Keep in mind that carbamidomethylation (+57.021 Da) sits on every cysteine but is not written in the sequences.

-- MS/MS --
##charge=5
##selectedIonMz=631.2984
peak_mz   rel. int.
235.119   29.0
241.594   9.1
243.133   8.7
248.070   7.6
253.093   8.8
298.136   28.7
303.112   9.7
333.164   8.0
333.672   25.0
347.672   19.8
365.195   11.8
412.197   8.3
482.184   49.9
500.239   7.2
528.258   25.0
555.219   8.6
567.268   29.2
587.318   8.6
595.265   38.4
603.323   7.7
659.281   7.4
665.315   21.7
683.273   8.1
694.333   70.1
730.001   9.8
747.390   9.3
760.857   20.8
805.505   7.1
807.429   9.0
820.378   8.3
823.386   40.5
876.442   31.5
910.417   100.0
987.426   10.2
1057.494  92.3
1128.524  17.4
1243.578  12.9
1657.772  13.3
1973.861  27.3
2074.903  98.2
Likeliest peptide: CSPHLVLSALTSDNHGATYAFSGTHYW(kyn)R
Probability correct: 85%
Mods: oxidation to kynurenine on W27 | Formula: C139H202N40O43S | Theoretical neutral mass: 3151.4570 Da | Explained intensity: 87% | Cleavages seen: 17 of 27 | Organism: Homo sapiens | Order taken from the database: C1-S2, P3-H4, S8-A9, S12-N14, G16-Y19, G23-T24, W27-R28
Annotation: 365.20 (y2), 528.26 (y3), 665.32 (y4), 333.16 (y4++), 823.39 (y6), 412.20 (y6++), 910.42 (y7), 1057.49 (y8), 1128.52 (y9), 760.86 (y13++), 1657.77 (y14), 1973.86 (y17), 987.43 (y17++), 2074.90 (y18), 730.00 (y19+++), 820.38 (y22+++), 248.07 (b2), 482.18 (b4), 241.59 (b4++), 595.27 (b5), 298.14 (b5++), 694.33 (b6), 347.67 (b6++), 807.43 (b7), 876.44 (b8-H2O), 567.27 (a5), 235.12 (PH internal)

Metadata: organism=Homo sapiens. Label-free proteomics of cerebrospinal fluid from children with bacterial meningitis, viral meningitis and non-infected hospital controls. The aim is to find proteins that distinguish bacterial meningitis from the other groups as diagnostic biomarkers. Recorded for this sample: material: cerebrospinal fluid. Digest: trypsin. Instrument of acquisition: Q Exactive. Processing: isotope clusters collapsed and converted to charge 1; other peaks left as measured.